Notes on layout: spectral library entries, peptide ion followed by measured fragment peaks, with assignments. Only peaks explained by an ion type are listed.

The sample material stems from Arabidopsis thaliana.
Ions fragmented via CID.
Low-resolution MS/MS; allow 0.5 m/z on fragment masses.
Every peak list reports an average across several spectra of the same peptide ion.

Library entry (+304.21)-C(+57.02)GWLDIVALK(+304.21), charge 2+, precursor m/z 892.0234
564.4 → 24 = y2
617.4 → 7 = y3-H2O
680.4 → 13 = a3
734.6 → 28 = y4
847.7 → 71 = y5
848.6 → 26 = y5 isotope
882.9 → 21 = precursor-H2O 2+
908.5 → 5 = a5
936.6 → 100 = b5
937.5 → 46 = b5 isotope
962.6 → 33 = y6
963.8 → 9 = y6 isotope
1049.5 → 36 = b6
1075.8 → 16 = y7
1148.6 → 55 = b7
1149.7 → 28 = b7 isotope
1318.8 → 25 = y9
1319.7 → 16 = y9 isotope
1332.8 → 46 = b9
1333.8 → 42 = b9 isotope
Assignment confidence: 99%